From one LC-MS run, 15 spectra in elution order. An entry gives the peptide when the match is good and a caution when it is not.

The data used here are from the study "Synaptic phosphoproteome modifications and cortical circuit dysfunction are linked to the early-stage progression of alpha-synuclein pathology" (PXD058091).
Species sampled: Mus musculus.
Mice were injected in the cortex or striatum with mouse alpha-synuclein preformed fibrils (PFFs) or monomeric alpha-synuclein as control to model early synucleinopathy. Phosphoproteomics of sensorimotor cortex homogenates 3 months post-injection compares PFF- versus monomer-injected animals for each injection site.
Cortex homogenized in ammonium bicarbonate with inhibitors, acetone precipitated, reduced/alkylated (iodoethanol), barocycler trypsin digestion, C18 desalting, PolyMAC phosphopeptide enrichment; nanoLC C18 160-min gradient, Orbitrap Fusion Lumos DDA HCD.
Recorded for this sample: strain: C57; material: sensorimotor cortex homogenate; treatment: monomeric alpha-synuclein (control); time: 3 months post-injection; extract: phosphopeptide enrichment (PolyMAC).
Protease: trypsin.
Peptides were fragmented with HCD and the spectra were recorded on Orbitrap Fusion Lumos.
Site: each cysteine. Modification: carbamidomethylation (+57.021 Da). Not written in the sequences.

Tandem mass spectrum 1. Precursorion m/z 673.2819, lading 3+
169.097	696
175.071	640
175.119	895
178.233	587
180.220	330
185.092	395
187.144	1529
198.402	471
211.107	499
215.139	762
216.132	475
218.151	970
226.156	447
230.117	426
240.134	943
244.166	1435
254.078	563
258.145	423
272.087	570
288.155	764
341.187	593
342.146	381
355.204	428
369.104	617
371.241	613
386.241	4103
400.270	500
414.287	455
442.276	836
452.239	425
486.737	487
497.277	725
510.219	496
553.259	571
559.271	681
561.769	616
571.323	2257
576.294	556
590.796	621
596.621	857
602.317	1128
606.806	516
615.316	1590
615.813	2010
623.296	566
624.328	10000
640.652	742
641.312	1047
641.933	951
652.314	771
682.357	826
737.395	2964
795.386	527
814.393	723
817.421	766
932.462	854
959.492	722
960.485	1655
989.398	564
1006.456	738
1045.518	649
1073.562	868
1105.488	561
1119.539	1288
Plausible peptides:
1. TLRAPS[Phospho]ES[Phospho]SDDQGQPAAK | 0.35
2. TLRAPS[Phospho]ESS[Phospho]DDQGQPAAK | 0.35
3. TLRAPSES[Phospho]S[Phospho]DDQGQPAAK | 0.20
These differ only in where the modification sits.
Source protein: Protein turtle homolog B (Igsf9b, E9PZ19)
Protein positions: 789-806
Ion assignments under the best match:
- y2, 218.151
- y4, 386.241
- y6, 571.323
- b2, 215.139
- b3, 371.241
- b4, 442.276
- y5-17, 497.277
- y7-17, 682.357
- b7-98, 737.395
- a2, 187.144
- int. PAA, 240.134

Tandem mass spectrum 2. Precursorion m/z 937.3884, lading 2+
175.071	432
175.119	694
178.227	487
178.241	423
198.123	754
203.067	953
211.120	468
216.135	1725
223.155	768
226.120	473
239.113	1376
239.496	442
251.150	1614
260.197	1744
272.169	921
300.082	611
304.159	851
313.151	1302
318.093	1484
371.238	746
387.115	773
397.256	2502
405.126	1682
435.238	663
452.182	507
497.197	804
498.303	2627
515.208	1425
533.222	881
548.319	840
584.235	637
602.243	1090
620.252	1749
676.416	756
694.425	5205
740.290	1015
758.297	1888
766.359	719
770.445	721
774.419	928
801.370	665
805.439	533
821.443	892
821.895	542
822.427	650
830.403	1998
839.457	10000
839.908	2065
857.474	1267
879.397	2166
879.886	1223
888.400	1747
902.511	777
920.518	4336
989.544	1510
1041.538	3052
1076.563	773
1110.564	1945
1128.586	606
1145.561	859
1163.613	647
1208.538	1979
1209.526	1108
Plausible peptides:
1. SDDS[Phospho]KSSS[Phospho]PEPVTHLK | 0.55
2. SDDSKS[Phospho]SS[Phospho]PEPVTHLK | 0.25
3. SDDSKSS[Phospho]S[Phospho]PEPVTHLK | 0.20
These differ only in where the modification sits.
Source protein: Rho GTPase-activating protein 1 (Arhgap1, Q5FWK3)
Protein positions: 44-59
Ion assignments under the best match:
- y2, 260.197
- y3, 397.256
- y4, 498.303
- y6, 694.425
- y8, 920.518
- b2, 203.067
- b3, 318.093
- y6-18, 676.416
- y8-18, 902.511
- y9-98, 989.544
- y10-98, 1076.563
- y11-98, 1163.613
- b3-18, 300.082
- b4-98, 387.115
- b5-98, 515.208
- b6-98, 602.243
- a2, 175.071
- p-98^2, 888.400
- int. PVTH, 435.238
- int. PVTHL, 548.319

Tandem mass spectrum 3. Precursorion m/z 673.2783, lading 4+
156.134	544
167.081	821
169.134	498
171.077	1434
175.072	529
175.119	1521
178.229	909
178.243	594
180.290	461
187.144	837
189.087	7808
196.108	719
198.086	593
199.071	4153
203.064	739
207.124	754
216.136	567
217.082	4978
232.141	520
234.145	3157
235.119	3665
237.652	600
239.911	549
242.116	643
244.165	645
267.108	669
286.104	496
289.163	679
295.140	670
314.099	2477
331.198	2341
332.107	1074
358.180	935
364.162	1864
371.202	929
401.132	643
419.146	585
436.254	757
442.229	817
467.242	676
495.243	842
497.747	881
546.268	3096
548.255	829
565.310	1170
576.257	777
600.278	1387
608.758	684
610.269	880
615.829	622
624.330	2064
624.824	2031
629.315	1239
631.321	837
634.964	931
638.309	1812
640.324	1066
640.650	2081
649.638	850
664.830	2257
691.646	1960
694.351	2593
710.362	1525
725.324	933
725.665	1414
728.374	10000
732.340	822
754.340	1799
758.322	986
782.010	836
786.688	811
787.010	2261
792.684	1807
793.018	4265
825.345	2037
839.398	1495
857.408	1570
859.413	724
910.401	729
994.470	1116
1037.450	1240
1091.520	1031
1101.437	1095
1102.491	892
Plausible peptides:
1. DTDSTGS[Phospho]PDRDGMPSPHEPPYHSK | 0.85
2. DTDS[Phospho]TGSPDRDGMPSPHEPPYHSK | 0.05
3. DTDST[Phospho]GSPDRDGMPSPHEPPYHSK | 0.05
These differ only in where the modification sits.
Monoisotopic mass: 2689.0752 Da
Share of listed intensity explained: 51%
Source protein: Isoform 3 of SH3-containing GRB2-like protein 3-interacting protein 1 (Sgip1, Q8VD37-3)
Protein positions: 21-44
Order not shown by the fragments: D1-T2, T5-S7, P8-D11, G12-M13, P14-S15, P20-Y21, S23-K24
Ion assignments under the best match:
- y2, 234.145
- y3, 371.202
- y5, 631.321
- y6, 728.374
- y7, 857.408
- y8, 994.470
- y8^2, 497.747
- y9, 1091.520
- y9^2, 546.268
- y11^2, 638.309
- y13^2, 732.340
- y17^3, 649.638
- y21^3, 787.010
- y22^3, 825.345
- b2, 217.082
- b3, 332.107
- b4, 419.146
- y2-18, 216.136
- y6-18, 710.362
- y7-18, 839.398
- y11-18^2, 629.315
- b2-18, 199.071
- b3-18, 314.099
- b4-18, 401.132
- a2, 189.087
- int. PH-28, 207.124
- int. PH, 235.119
- int. HE, 267.108
- int. PHE, 364.162

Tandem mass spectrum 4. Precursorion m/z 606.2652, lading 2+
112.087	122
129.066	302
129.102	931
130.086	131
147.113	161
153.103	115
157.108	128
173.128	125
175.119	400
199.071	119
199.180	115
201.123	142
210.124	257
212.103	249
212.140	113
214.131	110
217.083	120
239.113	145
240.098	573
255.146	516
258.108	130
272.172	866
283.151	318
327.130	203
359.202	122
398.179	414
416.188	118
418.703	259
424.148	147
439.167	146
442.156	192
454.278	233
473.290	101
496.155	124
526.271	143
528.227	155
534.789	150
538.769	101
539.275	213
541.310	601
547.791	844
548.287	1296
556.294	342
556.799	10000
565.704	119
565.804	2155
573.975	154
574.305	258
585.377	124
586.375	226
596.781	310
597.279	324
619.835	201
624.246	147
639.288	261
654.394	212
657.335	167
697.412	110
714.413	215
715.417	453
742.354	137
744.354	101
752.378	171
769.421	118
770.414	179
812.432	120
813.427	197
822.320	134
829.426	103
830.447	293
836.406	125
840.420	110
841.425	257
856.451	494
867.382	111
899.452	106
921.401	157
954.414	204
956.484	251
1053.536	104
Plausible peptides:
1. EQSDISIS[Phospho]PR | 0.75
2. EQSDIS[Phospho]ISPR | 0.15
These differ only in where the modification sits.
Source protein: Arginine/serine-rich coiled-coil protein 2 (Rsrc2, S4R2L4)
Protein positions: 25-34
Ion assignments under the best match:
- y1, 175.119
- y2, 272.172
- y3, 439.167
- y5, 639.288
- y6, 752.378
- y7, 867.382
- y8, 954.414
- b2, 258.108
- y1-18, 157.108
- y2-17, 255.146
- y4-98, 454.278
- y5-98, 541.310
- y6-98, 654.394
- y7-98, 769.421
- y8-98, 856.451
- b2-18, 240.098
- b3-18, 327.130
- b4-18, 442.156
- immonium R-17, 112.087

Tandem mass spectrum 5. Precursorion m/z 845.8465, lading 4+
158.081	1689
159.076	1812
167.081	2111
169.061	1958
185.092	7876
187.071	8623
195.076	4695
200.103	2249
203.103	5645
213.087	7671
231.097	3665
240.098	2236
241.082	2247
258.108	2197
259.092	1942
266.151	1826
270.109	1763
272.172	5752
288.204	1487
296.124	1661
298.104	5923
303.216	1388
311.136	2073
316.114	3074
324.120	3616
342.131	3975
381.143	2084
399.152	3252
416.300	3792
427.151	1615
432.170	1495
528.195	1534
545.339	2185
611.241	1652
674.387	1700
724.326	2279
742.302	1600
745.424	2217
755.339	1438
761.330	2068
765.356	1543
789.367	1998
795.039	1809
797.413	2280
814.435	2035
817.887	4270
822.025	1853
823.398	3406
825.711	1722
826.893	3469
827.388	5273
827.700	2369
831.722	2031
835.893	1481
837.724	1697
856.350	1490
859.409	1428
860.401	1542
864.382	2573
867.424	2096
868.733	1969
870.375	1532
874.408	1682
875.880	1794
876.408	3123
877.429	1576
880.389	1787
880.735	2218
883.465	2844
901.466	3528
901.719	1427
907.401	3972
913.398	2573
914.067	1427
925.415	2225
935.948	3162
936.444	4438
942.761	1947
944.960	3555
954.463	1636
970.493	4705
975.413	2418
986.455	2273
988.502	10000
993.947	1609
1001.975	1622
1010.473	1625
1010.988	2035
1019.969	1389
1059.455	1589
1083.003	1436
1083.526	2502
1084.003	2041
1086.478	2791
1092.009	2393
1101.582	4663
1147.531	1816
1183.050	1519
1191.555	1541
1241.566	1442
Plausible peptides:
1. ETEGEEQAQYMHVGS[Phospho]CQHLSSS[Phospho]AEELRK | 0.80
2. ETEGEEQAQYMHVGS[Phospho]CQHLSS[Phospho]SAEELRK | 0.15
These differ only in where the modification sits.
Source protein: Potassium voltage-gated channel subfamily A member 3 (Kcna3, P16390)
Protein positions: 443-470
Ion assignments under the best match:
- y2, 303.216
- y3, 416.300
- y4, 545.339
- y5, 674.387
- y6, 745.424
- y9, 1086.478
- b2, 231.097
- y7-98, 814.435
- y8-98, 901.466
- y9-98, 988.502
- y10-98, 1101.582
- y12-17^2, 724.326
- y15-98^2, 875.880
- y16-98^2, 925.415
- y17-98^2, 993.947
- b2-18, 213.087
- b3-18, 342.131
- b4-18, 399.152
- b5-18, 528.195
- a2, 203.103
- int. EGE-18, 298.104
- int. EGE, 316.114
- int. YMH, 432.170

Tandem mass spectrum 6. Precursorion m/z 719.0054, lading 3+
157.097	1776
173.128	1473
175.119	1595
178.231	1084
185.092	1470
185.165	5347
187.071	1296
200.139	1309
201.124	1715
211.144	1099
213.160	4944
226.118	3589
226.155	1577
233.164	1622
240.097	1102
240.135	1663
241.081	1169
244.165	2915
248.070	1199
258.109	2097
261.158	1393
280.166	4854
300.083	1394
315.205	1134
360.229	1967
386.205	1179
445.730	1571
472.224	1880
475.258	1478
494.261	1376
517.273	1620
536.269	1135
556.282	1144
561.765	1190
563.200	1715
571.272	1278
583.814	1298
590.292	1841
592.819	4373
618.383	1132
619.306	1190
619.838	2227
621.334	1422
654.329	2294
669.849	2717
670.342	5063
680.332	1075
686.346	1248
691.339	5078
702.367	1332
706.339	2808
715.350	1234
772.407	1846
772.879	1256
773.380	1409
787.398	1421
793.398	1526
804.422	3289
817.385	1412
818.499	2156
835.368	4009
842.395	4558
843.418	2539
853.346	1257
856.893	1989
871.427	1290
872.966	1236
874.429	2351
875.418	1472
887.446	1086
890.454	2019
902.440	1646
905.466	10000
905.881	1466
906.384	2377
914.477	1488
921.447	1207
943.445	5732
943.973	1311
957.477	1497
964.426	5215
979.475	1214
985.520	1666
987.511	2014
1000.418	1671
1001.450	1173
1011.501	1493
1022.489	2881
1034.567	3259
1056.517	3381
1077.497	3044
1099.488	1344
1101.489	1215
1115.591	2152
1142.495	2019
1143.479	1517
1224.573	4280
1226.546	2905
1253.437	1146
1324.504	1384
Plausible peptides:
1. KSTTNPGS[Phospho]FVLTGMHNGQAK | 0.55
2. KSTT[Phospho]NPGSFVLTGMHNGQAK | 0.15
3. KS[Phospho]TTNPGSFVLTGMHNGQAK | 0.10
4. KST[Phospho]TNPGSFVLTGMHNGQAK | 0.05
These differ only in where the modification sits.
Source protein: SHC-transforming protein 3 (Shc3, Q61120)
Protein positions: 403-422
Ion assignments under the best match:
- y5, 517.273
- y6, 654.329
- y8, 842.395
- y9, 943.445
- y9^2, 472.224
- y10, 1056.517
- b7, 686.346
- b8, 853.346
- b9, 1000.418
- b10, 1099.488
- y2-18, 200.139
- y2-17, 201.124
- y4-17, 386.205
- y18-98^2, 921.447
- b9-98, 902.440
Further peaks fit a co-eluting peptide: IVFLEESSQQEK (2+), giving b2 213.160, b3 360.229, y5 619.306, y6 706.339, b8 905.466, y8 964.426, y10 1224.573

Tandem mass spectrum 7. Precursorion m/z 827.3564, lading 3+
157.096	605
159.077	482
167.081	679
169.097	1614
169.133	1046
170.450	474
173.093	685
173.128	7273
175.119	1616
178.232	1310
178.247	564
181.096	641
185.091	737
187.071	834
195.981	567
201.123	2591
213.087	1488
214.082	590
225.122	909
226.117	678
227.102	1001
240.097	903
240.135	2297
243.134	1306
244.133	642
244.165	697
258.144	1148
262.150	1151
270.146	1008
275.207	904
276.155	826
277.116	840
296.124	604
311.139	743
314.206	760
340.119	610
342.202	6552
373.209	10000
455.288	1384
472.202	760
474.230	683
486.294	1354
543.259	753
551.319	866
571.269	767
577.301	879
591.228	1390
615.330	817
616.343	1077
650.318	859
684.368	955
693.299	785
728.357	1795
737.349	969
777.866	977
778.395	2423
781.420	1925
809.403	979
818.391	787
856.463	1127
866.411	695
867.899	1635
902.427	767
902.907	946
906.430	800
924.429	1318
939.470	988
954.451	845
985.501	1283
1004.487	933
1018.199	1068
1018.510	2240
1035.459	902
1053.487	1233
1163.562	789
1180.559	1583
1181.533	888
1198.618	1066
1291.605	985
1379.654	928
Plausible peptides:
1. SLSSGFS[Phospho]PEEAQQQDEEFEKK | 0.60
2. SLS[Phospho]SGFSPEEAQQQDEEFEKK | 0.15
3. SLSS[Phospho]GFSPEEAQQQDEEFEKK | 0.10
These differ only in where the modification sits.
Source protein: 182 kDa tankyrase-1-binding protein (Tnks1bp1, P58871)
Protein positions: 974-994
Ion assignments under the best match:
- y2, 275.207
- y4, 551.319
- y6, 809.403
- y7, 924.429
- y9, 1180.559
- y11, 1379.654
- y14^2, 867.899
- b2, 201.123
- y7-18, 906.430
- y8-17, 1035.459
- b3-18, 270.146
- a2, 173.128

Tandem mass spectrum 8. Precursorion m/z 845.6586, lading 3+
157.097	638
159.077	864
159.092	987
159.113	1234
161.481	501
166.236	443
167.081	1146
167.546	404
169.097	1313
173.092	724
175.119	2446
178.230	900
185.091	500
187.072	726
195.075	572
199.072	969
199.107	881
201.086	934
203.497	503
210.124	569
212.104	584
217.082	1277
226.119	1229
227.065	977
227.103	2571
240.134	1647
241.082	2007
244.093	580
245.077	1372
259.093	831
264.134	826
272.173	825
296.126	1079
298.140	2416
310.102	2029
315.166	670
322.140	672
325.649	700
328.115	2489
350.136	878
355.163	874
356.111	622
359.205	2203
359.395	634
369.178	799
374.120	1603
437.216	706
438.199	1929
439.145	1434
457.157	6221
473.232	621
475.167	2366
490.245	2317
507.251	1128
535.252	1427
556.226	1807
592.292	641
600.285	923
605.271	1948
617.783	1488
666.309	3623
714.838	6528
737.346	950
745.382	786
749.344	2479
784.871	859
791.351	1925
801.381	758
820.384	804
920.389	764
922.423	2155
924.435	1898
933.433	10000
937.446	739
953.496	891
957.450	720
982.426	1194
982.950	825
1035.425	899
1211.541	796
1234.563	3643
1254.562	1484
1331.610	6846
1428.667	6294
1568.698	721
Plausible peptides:
1. S[Phospho]VDTSVQTDDEDQDEWDMPSR | 0.70
2. SVDTS[Phospho]VQTDDEDQDEWDMPSR | 0.10
These differ only in where the modification sits.
Ion assignments under the best match:
- y1, 175.119
- y3, 359.205
- y4, 490.245
- y5, 605.271
- y6, 791.351
- y7, 920.389
- y8, 1035.425
- b2-98, 169.097
- immonium W, 159.092

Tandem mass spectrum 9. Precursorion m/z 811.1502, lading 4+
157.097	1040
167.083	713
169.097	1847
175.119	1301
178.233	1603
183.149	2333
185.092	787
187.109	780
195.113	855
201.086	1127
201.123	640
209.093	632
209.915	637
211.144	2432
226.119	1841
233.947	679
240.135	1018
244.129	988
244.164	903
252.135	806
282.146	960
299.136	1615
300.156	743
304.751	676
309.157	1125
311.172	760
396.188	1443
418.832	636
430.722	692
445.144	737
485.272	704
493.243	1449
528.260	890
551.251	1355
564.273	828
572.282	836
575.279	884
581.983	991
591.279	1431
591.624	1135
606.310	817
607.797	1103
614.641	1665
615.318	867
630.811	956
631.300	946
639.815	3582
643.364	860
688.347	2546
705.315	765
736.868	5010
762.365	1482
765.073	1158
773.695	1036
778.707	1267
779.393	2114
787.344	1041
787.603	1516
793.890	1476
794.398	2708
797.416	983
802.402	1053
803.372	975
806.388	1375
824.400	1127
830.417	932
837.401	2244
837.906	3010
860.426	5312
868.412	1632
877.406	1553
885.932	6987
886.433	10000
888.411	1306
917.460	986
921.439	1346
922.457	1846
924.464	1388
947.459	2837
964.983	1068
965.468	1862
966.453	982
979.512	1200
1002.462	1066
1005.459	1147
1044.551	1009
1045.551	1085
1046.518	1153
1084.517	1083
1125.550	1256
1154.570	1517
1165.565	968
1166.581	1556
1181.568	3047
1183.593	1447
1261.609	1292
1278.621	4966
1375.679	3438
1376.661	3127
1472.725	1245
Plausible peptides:
1. LPPSS[Phospho]PQKLADVSAPSGGPPPPHSPYSGPPSR | 0.80
2. LPPS[Phospho]SPQKLADVSAPSGGPPPPHSPYSGPPSR | 0.20
These differ only in where the modification sits.
Source protein: SRC kinase signaling inhibitor 1 (Srcin1, Q9QWI6)
Protein positions: 536-567
Ion assignments under the best match:
- y1, 175.119
- y8, 860.426
- y8^2, 430.722
- y9, 947.459
- y10, 1084.517
- y11, 1181.568
- y12, 1278.621
- y12^2, 639.815
- y13, 1375.679
- y13^2, 688.347
- y14, 1472.725
- y14^2, 736.868
- y16^2, 793.890
- y17^2, 837.401
- y18^2, 885.932
- y19^2, 921.439
- y19^3, 614.641
- b2, 211.144
- b7, 787.344
- b11^2, 607.797
- y12-17, 1261.609
- y12-18^2, 630.811
- y12-17^2, 631.300
- y18-17^2, 877.406
- a2, 183.149
- int. GPP, 252.135
- int. PPS, 282.146
- int. PSGG, 299.136
- int. LAD, 300.156
- int. GGPP, 309.157
- int. PSGGP, 396.188
- int. PSGGPP, 493.243
- y16^2 M+1, 794.398
- y17^2 M+1, 837.906
- y18^2 M+1, 886.433

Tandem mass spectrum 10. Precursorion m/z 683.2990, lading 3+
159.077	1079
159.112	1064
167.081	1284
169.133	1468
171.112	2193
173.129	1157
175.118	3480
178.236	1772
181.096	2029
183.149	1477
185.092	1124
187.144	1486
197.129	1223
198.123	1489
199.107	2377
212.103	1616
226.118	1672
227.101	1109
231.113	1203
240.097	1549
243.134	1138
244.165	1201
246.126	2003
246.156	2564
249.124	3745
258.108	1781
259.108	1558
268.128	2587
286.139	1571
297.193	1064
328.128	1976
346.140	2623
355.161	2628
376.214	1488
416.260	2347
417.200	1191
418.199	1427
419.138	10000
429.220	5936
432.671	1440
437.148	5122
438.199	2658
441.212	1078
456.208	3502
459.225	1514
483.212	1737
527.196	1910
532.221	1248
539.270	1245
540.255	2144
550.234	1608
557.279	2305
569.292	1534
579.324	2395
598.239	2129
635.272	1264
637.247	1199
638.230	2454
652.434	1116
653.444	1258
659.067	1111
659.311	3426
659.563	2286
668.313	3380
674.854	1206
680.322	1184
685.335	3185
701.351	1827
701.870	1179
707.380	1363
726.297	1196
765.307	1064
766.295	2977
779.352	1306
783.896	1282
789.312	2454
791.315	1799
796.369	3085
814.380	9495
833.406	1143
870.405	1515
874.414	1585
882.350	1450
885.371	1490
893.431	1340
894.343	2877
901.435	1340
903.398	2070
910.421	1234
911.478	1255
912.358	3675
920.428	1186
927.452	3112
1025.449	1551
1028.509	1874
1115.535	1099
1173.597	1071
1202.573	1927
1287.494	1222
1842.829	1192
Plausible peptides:
1. EFCIPTSSTIEQQNS[Phospho]AR | 0.99
Monoisotopic mass: 2046.8718 Da
Share of listed intensity explained: 41%
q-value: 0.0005
Order not shown by the fragments: E1-C3, P5-T9, E11-Q12, N14-S15
Ion assignments:
- y1, 175.118
- y2, 246.156
- y4, 527.196
- y5^2, 328.128
- y7, 912.358
- y8, 1025.449
- b3, 437.148
- b4, 550.234
- y4-98, 429.220
- y5-98, 557.279
- y5-18, 637.247
- y5-17, 638.230
- y6-98, 685.335
- y6-18, 765.307
- y6-17, 766.295
- y7-98, 814.380
- y7-18, 894.343
- y8-98, 927.452
- y9-98, 1028.509
- y10-98, 1115.535
- y11-98, 1202.573
- b2-18, 259.108
- b3-18, 419.138
- b4-18, 532.221
- a2, 249.124
- int. PTS-18, 268.128
- int. PTS, 286.139

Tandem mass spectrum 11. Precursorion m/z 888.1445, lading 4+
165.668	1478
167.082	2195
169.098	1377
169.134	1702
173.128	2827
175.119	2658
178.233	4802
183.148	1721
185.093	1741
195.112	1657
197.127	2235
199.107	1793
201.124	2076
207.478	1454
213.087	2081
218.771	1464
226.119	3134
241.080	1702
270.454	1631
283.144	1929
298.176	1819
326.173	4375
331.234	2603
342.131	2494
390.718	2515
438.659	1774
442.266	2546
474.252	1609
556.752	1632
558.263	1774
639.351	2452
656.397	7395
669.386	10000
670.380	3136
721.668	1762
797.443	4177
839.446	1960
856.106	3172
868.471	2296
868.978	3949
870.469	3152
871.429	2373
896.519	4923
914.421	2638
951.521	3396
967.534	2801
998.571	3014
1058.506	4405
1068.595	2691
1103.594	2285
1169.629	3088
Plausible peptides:
1. LSEEGQEDS[Phospho]GPEDPPS[Phospho]PPTGTLTTAVQPFHLR | 0.70
2. LS[Phospho]EEGQEDSGPEDPPS[Phospho]PPTGTLTTAVQPFHLR | 0.10
These differ only in where the modification sits.
Ion assignments under the best match:
- y1, 175.119
- y5, 669.386
- y6, 797.443
- y7, 896.519
- y8, 967.534
- y9, 1068.595
- y10, 1169.629
- y16^2, 868.471
- b2, 201.124
- y6-17^2, 390.718
- y18-98^2, 951.521
- a2, 173.128
- int. PED, 342.131
- y16^2 M+1, 868.978

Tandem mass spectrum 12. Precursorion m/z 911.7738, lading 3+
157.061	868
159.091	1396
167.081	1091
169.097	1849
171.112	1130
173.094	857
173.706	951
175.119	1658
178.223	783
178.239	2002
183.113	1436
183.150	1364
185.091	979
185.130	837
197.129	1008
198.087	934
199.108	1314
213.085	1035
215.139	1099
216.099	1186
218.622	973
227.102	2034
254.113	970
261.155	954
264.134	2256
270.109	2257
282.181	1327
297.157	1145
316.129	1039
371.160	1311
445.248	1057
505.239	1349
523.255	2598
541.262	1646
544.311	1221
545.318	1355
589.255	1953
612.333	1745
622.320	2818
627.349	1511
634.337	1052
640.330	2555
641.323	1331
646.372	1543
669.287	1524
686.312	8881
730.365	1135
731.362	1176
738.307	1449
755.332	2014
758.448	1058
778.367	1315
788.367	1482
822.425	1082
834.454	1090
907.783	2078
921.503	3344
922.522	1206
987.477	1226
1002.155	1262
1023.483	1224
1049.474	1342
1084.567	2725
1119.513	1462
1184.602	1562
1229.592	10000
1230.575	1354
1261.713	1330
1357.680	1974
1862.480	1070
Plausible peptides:
1. GPDTGLVPLAYVTLTPTPSS[Phospho]PPGSSQN | 0.30
2. GPDTGLVPLAYVTLTPT[Phospho]PSSPPGSSQN | 0.30
3. GPDTGLVPLAYVTLT[Phospho]PTPSSPPGSSQN | 0.25
These differ only in where the modification sits.
Ion assignments under the best match:
- y6, 589.255
- y7, 686.312
- b3, 270.109
- b4, 371.160
- b6, 541.262
- b7, 640.330
- b10, 921.503
- b11, 1084.567
- y7-17, 669.287
- y8-98, 755.332
- b6-18, 523.255
- b7-18, 622.320
- a7, 612.333
- int. PLA, 282.181
- int. PLAY, 445.248
- int. PLAYV, 544.311

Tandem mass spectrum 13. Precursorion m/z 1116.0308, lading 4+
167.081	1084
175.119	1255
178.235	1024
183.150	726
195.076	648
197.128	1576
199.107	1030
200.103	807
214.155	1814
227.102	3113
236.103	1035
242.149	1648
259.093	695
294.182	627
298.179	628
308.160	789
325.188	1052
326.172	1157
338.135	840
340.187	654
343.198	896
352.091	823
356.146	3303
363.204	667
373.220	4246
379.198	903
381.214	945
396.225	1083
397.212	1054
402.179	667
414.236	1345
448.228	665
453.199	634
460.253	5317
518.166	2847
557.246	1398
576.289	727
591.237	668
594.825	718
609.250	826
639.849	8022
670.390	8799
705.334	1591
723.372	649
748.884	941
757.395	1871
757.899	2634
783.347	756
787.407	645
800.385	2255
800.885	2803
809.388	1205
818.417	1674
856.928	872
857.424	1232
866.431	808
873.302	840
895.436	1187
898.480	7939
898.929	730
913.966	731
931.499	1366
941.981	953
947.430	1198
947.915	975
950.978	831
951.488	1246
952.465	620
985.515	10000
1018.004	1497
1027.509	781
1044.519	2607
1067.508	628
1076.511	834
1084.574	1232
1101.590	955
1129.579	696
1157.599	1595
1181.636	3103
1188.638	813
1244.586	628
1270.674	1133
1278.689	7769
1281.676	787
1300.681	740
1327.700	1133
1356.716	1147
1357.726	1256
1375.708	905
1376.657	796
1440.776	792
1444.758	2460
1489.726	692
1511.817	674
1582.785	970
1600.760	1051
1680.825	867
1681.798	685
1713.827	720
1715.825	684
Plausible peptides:
1. QLTACPELPHNVQEILGLAQPEEPSS[Phospho]PS[Phospho]PPVSPMPLSPTR | 0.65
2. QLTACPELPHNVQEILGLAQPEEPS[Phospho]SPS[Phospho]PPVSPMPLSPTR | 0.20
3. QLTACPELPHNVQEILGLAQPEEPS[Phospho]S[Phospho]PSPPVSPMPLSPTR | 0.05
These differ only in where the modification sits.
Source protein: TBC1 domain family member 17 (Tbc1d17, Q8BYH7)
Protein positions: 577-616
Ion assignments under the best match:
- y1, 175.119
- y3, 373.220
- y4, 460.253
- y6, 670.390
- y8, 898.480
- y9, 985.515
- y10, 1084.574
- y11, 1181.636
- y12, 1278.689
- y12^2, 639.849
- y29^2, 1600.760
- b2, 242.149
- b3, 343.198
- b4, 414.236
- b14^2, 809.388
- b17^2, 950.978
- y14-98, 1444.758
- b3-18, 325.188
- b3-17, 326.172
- b4-18, 396.225
- b4-17, 397.212
- b5-17, 557.246
- b8-18, 895.436
- b11-17, 1244.586
- b14-18^2, 800.385
- b14-17^2, 800.885
- b15-17, 1713.827
- b15-18^2, 856.928
- b15-17^2, 857.424
- b16-17^2, 913.966
- b17-18^2, 941.981
- a2, 214.155
- int. PV, 197.128
- int. PT, 199.107
- int. AQ, 200.103
- int. PE, 227.102
- int. EE, 259.093
- int. PPV, 294.182
- int. PEE-18, 338.135
- int. PEL, 340.187
- int. PSS[Phospho], 352.091
- int. PEE, 356.146
- int. PPVS, 381.214
- int. PHNV, 448.228
- int. PEEP, 453.199
- int. PHNVQ, 576.289
- int. PHNVQE, 705.334
- b17^2 M+1, 951.488

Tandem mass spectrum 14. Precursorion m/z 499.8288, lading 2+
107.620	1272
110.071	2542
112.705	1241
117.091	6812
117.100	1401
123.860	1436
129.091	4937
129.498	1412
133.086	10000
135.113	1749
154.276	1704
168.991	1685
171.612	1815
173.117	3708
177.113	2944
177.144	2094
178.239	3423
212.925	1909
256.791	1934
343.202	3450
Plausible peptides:
1. TLQKRKPK | 0.60
Ion assignments:
- b3, 343.202

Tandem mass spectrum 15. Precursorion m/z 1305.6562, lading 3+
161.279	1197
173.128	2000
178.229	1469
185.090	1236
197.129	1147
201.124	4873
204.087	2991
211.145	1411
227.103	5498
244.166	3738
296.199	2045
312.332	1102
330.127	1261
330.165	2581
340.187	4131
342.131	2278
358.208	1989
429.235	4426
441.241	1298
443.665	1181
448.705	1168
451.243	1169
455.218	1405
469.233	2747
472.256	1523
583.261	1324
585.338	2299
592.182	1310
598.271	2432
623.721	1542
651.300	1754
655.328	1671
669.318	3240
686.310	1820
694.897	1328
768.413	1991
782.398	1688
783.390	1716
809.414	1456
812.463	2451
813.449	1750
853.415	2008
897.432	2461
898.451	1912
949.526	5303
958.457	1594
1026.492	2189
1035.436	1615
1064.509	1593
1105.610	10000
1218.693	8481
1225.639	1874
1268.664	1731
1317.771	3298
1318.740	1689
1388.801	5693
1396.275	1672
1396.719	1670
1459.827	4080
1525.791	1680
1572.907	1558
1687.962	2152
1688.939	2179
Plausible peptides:
1. VTLDPELEEALAS[Phospho]ASDTELYDLAAVLGVHNLLNNPK | 0.40
2. VTLDPELEEALASAS[Phospho]DTELYDLAAVLGVHNLLNNPK | 0.35
3. VTLDPELEEALASASDT[Phospho]ELYDLAAVLGVHNLLNNPK | 0.20
These differ only in where the modification sits.
Source protein: Tropomodulin-2 (Tmod2, Q9JKK7)
Protein positions: 113-148
Ion assignments under the best match:
- y2, 244.166
- y3, 358.208
- y4, 472.256
- y5, 585.338
- y7, 812.463
- y8, 949.526
- y10, 1105.610
- y11, 1218.693
- y12, 1317.771
- y13, 1388.801
- y13^2, 694.897
- y14, 1459.827
- y15, 1572.907
- y16, 1687.962
- b2, 201.124
- b4, 429.235
- b6, 655.328
- b7, 768.413
- b9, 1026.492
- y4-17, 455.218
- y23-17^2, 1225.639
- y24-98^2, 1268.664
- b3-18, 296.199
- a2, 173.128
- int. PE, 227.103
- int. EEA, 330.127
- int. TLD, 330.165
- int. PEL, 340.187
- int. DPE, 342.131
- int. PELEE, 598.271